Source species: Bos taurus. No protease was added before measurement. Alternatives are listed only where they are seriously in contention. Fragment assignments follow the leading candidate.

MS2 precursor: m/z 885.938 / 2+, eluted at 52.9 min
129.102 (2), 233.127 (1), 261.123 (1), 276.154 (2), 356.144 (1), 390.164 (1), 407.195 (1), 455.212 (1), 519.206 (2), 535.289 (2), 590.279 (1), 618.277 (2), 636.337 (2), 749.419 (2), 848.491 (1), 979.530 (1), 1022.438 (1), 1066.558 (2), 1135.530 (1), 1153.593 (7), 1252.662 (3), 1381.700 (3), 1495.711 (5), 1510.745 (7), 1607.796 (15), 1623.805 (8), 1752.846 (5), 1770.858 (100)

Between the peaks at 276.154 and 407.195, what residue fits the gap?
Gap: 131.041 | Match: methionine (M) | Residue mass: 131.040

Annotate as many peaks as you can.
| m/z | ion |
|---|---|
| 1770.86 | prec |
| 1607.80 | y14 |
| 1623.81 | b14 |
| 1153.59 | y10 |
| 1510.75 | y13 |
| 1495.71 | b13 |
| 1252.66 | y11 |
| 1381.70 | y12 |
| 519.21 | b4 |
| 276.15 | y2 |
| 749.42 | y6 |
| 618.28 | b5 |
| 1066.56 | y9 |
| 636.34 | y5 |
| 535.29 | y4 |
| 233.13 | a2 |
| 1135.53 | b10 |
| 1022.44 | b9 |
| 261.12 | b2 |
| 356.14 | int. PEE |
| 407.20 | y3 |
| 455.21 | int. PEEV |
| 979.53 | y8 |
| 848.49 | y7 |
| 390.16 | b3 |
| 590.28 | a5 |

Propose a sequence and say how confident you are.
#1 YPEEVSSMVLTKMKE	99%

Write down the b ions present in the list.
b2, b3, b4, b5, b9, b10, b13 and b14.

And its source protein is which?
Heat shock cognate 71 kDa protein (HSPA8, P19120), residues 115 to 129.

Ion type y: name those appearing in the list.
y2, y3, y4, y5, y6, y7, y8, y9, y10, y11, y12, y13 and y14.

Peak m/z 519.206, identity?
m/z 519.206 = b4; the first 4 residues (YPEE), charge 1+.